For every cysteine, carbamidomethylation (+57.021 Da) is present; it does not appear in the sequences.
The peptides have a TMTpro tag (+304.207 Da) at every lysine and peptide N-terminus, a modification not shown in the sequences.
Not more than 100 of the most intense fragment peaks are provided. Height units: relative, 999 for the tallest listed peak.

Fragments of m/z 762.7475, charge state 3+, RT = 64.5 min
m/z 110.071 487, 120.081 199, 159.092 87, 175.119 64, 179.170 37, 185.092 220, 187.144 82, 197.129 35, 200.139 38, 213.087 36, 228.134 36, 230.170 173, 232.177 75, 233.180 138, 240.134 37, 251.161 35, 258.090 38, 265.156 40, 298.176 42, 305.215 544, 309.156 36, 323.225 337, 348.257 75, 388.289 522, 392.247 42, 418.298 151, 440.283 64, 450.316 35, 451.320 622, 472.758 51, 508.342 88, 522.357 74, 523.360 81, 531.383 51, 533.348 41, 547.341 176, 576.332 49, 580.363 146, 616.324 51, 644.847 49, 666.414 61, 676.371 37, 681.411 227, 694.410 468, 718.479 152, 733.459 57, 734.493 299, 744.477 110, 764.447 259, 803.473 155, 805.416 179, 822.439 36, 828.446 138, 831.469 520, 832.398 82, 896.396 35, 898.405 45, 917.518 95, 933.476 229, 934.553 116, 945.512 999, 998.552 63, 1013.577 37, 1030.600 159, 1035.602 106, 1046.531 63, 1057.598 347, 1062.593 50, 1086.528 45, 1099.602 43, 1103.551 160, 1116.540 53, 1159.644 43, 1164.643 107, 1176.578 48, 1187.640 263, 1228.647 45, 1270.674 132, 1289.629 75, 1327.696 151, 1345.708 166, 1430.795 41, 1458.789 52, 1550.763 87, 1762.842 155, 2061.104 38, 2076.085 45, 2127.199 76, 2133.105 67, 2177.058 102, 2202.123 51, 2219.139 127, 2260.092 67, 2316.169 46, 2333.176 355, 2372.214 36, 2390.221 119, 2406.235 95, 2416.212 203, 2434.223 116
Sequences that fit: {"LEFHNIETGIM(ox)TEK": "almost certain"}
PTMs: oxidation on M11; Molecular formula: C89[13C]14H166N20[15N]4O31S; Monoisotopic mass: 2285.2223 Da; Error: -0.7 ppm; Matched intensity: 49%; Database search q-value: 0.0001; Measured neutral mass: 2285.221 Da
Labelled peaks:
  451.32 y1+
  580.36 y2+
  681.41 y3+
  828.45 y4+
  998.55 y6+
  1099.60 y7+
  1228.65 y8+
  418.30 b1+
  547.34 b2+
  694.41 b3+
  831.47 b4+
  945.51 b5+
  1187.64 b7+
  644.85 b8++
  1345.71 b9+
  1458.79 b10+
  764.45 y4-CH4SO+
  934.55 y6-CH4SO+
  1035.60 y7-CH4SO+
  1164.64 y8-CH4SO+
  1270.67 b8-H2O+
  1327.70 b9-H2O+
  666.41 a3+
  803.47 a4+
  917.52 a5+
  1159.64 a7+
  1430.80 a10+
  110.07 immonium H
  120.08 immonium F
  305.22 whole tag

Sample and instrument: The sample was sourced from Rattus norvegicus. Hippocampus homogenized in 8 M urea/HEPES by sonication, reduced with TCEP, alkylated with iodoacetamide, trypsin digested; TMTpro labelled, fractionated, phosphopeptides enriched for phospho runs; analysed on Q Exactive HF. Experimental condition: material: hippocampus; time: aged (70 weeks old at start); tmt mix: ethanol gavage and water gavage rats; fraction: 3. The sample was digested using trypsin. Instrument | Q Exactive HF.